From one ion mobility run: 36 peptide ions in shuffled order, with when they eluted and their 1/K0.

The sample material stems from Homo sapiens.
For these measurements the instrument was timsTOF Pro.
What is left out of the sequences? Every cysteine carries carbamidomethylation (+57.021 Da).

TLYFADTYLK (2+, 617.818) RT 65.9 min; 1/K0 = 0.966
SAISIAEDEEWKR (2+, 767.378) RT 46.1 min; 1/K0 = 1.070
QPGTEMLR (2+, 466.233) RT 28.0 min; 1/K0 = 0.820
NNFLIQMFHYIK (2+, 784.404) RT 87.4 min; 1/K0 = 1.089
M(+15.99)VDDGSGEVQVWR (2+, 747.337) RT 45.8 min; 1/K0 = 0.969
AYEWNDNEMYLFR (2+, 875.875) RT 77.5 min; 1/K0 = 1.097
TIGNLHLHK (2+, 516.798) RT 21.2 min; 1/K0 = 0.844
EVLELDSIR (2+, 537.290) RT 56.2 min; 1/K0 = 0.891
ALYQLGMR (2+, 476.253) RT 46.2 min; 1/K0 = 0.830
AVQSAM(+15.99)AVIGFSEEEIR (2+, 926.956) RT 65.5 min; 1/K0 = 1.122
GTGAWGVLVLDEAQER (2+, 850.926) RT 76.3 min; 1/K0 = 1.067
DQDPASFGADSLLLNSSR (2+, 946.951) RT 73.5 min; 1/K0 = 1.135
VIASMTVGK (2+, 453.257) RT 32.5 min; 1/K0 = 0.811
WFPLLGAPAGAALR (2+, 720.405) RT 87.2 min; 1/K0 = 0.985
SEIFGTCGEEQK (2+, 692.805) RT 34.0 min; 1/K0 = 0.957
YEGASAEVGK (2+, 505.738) RT 19.5 min; 1/K0 = 0.832
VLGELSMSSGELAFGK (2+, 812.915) RT 72.7 min; 1/K0 = 1.082
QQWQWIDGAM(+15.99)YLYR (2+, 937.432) RT 80.7 min; 1/K0 = 1.124
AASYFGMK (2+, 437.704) RT 36.4 min; 1/K0 = 0.791
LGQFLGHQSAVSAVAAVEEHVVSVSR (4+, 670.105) RT 77.6 min; 1/K0 = 0.948
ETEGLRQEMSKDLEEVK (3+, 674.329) RT 47.4 min; 1/K0 = 0.927
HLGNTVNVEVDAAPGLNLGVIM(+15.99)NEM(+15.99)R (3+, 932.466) RT 72.8 min; 1/K0 = 1.032
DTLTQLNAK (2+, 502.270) RT 33.6 min; 1/K0 = 0.834
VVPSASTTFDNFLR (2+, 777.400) RT 71.0 min; 1/K0 = 1.032
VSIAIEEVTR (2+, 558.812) RT 51.0 min; 1/K0 = 0.896
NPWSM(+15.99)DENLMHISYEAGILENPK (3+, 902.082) RT 80.3 min; 1/K0 = 1.125
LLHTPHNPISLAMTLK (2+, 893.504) RT 59.7 min; 1/K0 = 1.147
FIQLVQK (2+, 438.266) RT 42.7 min; 1/K0 = 0.795
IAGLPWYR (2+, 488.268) RT 62.3 min; 1/K0 = 0.821
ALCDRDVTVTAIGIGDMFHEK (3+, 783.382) RT 71.3 min; 1/K0 = 1.058
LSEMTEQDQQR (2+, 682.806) RT 22.6 min; 1/K0 = 0.945
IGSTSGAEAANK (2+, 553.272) RT 13.0 min; 1/K0 = 0.847
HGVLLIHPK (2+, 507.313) RT 24.0 min; 1/K0 = 0.873
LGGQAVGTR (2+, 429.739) RT 16.8 min; 1/K0 = 0.773
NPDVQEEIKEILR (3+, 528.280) RT 70.2 min; 1/K0 = 0.792
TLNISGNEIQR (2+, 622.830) RT 39.3 min; 1/K0 = 0.911